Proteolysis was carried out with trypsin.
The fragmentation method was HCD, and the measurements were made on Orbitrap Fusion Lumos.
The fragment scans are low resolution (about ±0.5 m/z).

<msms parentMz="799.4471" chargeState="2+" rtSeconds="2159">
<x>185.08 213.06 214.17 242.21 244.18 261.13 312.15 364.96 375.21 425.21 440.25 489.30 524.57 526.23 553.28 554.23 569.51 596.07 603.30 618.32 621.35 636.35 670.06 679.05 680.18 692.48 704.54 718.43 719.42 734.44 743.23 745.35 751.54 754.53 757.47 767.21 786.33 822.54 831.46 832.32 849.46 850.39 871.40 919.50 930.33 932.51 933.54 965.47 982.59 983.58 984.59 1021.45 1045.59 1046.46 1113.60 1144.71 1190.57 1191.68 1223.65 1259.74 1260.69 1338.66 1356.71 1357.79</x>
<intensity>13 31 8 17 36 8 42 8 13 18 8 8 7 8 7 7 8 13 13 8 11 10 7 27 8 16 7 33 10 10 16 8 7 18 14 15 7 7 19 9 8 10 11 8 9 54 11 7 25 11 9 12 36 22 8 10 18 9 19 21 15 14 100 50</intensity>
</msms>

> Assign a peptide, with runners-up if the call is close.
1. LKPDVLTLDVEMPK, probability 0.99

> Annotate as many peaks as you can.
| m/z | ion |
|---|---|
| 244.18 | y2 |
| 375.21 | y3 |
| 603.30 | y5 |
| 718.43 | y6 |
| 831.46 | y7 |
| 932.51 | y8 |
| 1045.59 | y9 |
| 1144.71 | y10 |
| 1259.74 | y11 |
| 1356.71 | y12 |
| 679.05 | y12^2 |
| 242.21 | b2 |
| 553.28 | b5 |
| 1223.65 | b11 |
| 621.35 | y11-H2O^2 |
| 670.06 | y12-H2O^2 |
| 719.42 | y6 isotope |
| 832.32 | y7 isotope |
| 933.54 | y8 isotope |
| 1046.46 | y9 isotope |
| 1260.69 | y11 isotope |
| 1357.79 | y12 isotope |

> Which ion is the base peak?
The signal at m/z 1356.71 corresponds to y12, namely the last 12 residues (PDVLTLDVEMPK), charge 1+.

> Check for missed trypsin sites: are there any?
The peptide contains none.

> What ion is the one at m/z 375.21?
Identity of m/z 375.21: y3 - the last 3 residues (MPK), charge 1+.

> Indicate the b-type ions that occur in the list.
b2, b5 and b11.